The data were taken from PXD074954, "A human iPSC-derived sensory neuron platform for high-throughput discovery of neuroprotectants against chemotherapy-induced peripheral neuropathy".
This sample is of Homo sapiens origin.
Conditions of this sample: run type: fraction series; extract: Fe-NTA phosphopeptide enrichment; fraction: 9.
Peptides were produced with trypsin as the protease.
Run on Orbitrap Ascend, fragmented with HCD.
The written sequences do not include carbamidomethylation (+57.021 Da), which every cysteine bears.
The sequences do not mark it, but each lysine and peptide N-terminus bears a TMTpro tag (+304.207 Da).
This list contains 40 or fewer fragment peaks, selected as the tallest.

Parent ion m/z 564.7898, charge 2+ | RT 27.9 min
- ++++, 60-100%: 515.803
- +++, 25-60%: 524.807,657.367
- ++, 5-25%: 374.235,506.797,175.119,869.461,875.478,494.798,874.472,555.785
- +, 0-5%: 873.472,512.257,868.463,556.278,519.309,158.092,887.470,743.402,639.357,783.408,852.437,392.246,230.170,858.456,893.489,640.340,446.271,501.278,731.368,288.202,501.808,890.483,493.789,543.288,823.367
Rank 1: S[Phospho]PNGTIR 99%
Modifications: phosphorylation on S1
Chemical formula: C38[13C]7H79N12[15N]2O17P
Calculated monoisotopic mass: 1127.5661 Da
Mass error: -0.9 ppm
Explained intensity: 52%
Cleavages seen: 4 of 6
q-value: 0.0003
Fragment ions: 158.09 y1-NH3+, 175.12 y1+, 288.20 y2+, 446.27 y4+, 515.80 precursor-H3PO4++, 543.29 y5-NH3+, 555.79 precursor-H2O++, 556.28 precursor-NH3++, 639.36 y6-H2O+, 640.34 y6-NH3+, 657.37 y6+, 743.40 b5-H3PO4+, 823.37 b5-H2O+